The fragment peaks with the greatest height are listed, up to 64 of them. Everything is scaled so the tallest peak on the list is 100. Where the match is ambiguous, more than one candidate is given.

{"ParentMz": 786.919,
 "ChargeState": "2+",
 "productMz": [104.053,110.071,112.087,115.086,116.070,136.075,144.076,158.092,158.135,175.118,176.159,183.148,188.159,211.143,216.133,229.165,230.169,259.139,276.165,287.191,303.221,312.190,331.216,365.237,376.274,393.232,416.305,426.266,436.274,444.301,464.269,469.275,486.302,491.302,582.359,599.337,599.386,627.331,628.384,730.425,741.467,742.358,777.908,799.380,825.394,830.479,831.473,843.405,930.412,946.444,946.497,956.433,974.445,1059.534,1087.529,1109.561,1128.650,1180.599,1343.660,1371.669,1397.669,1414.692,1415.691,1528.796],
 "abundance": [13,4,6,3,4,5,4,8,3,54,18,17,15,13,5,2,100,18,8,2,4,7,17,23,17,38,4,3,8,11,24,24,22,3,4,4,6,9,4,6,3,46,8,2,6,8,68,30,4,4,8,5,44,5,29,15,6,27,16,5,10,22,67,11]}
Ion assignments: y1 175.118, y2 276.165, y4 486.302, y5 599.386, y6 730.425, y7 831.473, y8 946.497, y9 1109.561, y10 1180.599, b1 393.232, b2 464.269, b3 627.331, b4 742.358, b5 843.405, b6 974.445, b7 1087.529, y1-NH3 158.092, y2-NH3 259.139, y4-NH3 469.275, y5-NH3 582.359, b5-H2O 825.394, b6-H2O 956.433, a1 365.237, a2 436.274, a3 599.337, a6 946.444, a7 1059.534, prec-H2O++ 777.908, internal LP-CO 183.148, internal LP 211.143, internal PIT 312.190, imm(M) 104.053, imm(R-NH3) 112.087, imm(Y) 136.075, intact tag 230.169
Rank 1: [TMT6plex]-YAYDTMLPITR
P(correct): 0.99
Modifications: a TMT 6/10/11-plex tag on the N-terminus; Formula: C69[13C]4H114N15[15N]O20S; Calculated mass: 1571.8221 Da; Cleavages seen: 9 of 10; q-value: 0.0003; From protein: Proteasome subunit alpha type (NEMVEDRAFT_v1g10968, A7SI51); Measured neutral mass: 1571.823 Da

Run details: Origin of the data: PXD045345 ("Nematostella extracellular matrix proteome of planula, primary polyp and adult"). The material is from Nematostella vectensis. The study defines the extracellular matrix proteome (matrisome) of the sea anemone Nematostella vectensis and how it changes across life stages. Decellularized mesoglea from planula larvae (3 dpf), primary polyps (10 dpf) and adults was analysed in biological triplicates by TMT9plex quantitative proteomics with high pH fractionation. Sample details: material: decellularized mesoglea (extracellular matrix). For digestion, trypsin was used. Instrument for these spectra: Q Exactive.